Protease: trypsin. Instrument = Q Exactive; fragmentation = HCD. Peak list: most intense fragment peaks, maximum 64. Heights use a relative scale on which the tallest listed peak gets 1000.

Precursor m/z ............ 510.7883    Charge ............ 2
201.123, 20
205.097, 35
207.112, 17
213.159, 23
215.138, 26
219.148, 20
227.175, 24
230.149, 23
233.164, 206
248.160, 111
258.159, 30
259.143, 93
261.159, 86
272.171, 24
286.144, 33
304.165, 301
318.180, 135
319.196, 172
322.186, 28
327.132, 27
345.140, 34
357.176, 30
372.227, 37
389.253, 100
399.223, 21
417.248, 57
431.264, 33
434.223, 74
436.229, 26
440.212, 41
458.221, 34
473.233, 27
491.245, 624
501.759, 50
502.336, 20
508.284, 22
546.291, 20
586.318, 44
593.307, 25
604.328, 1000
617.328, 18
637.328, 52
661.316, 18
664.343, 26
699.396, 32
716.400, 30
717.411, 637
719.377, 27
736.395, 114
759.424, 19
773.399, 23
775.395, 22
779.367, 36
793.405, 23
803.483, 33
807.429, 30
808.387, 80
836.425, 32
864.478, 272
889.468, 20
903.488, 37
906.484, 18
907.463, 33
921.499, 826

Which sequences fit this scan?
VGFLLGDATK [99%]

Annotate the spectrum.
604.328: y6
921.499: y9
717.411: y7
491.245: y5
304.165: b3
864.478: y8
233.164: internal FL-CO
319.196: y3
318.180: internal GFL
248.160: y2
389.253: a4
261.159: internal FL
434.223: y4
417.248: b4
586.318: y6-H2O
903.488: y9-H2O
205.097: internal GF
345.140: internal GDAT
431.264: internal GFLL
699.396: y7-H2O
357.176: internal LGDA
473.233: y5-H2O
227.175: internal LL
230.149: y2-H2O
399.223: internal LLGD

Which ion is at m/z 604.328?
The ion observed at m/z 604.328 is y6. It represents the last 6 residues (LGDATK), charge 1+.